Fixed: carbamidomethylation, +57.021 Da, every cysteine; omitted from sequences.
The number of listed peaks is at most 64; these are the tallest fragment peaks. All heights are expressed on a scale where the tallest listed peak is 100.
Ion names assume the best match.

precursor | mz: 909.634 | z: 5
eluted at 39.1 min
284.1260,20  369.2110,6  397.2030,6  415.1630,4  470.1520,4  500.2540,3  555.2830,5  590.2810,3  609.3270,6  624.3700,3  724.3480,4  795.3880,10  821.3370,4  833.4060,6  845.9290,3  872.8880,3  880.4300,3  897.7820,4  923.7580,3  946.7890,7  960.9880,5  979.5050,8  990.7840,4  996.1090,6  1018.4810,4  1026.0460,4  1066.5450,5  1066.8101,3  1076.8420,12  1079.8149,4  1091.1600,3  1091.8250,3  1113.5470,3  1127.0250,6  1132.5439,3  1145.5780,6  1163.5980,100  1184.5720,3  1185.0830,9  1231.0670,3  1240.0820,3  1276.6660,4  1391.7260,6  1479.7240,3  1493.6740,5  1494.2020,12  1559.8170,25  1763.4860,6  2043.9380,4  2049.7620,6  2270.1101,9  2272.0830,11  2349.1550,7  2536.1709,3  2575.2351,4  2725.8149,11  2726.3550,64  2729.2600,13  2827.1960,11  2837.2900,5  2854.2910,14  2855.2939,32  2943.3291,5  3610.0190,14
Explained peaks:
y11	1163.5980
b23 M+1	2855.2939
y15	1559.8170
int(PAD)	284.1260
b23	2854.2910
y7	795.3880
y9	979.5050
b19-H2O	2349.1550
y5	609.3270
y11-H2O	1145.5780
int(PSLA)	369.2110
y13	1391.7260
y10	1066.5450
b23-NH3	2837.2900
y6	724.3480
b6-NH3 2+	415.1630
y12	1276.6660
y16 2+	845.9290
b9	1184.5720
b20-NH3 2+	1240.0820
Rank 1: (+26)-LKECCEKPLLEKSH(ox)CIAEVENDEMPADLPSLAADFVESK
Certainty: 20%
Lower-ranked matches: (+26)-LKECCEKP(ox)LLEKSHCIAEVENDEMPADLPSLAADFVESK - 10%; (+26)-LKECCEKPLLEKSHCIAEVENDEM(ox)PADLPSLAADFVESK - 5%; other - 65%
Neutral mass: 4543.134 Da

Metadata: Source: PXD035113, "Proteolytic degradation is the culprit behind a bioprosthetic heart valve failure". Material from Homo sapiens was analysed. Cleavage enzyme: trypsin. Instrument for these spectra: maXis.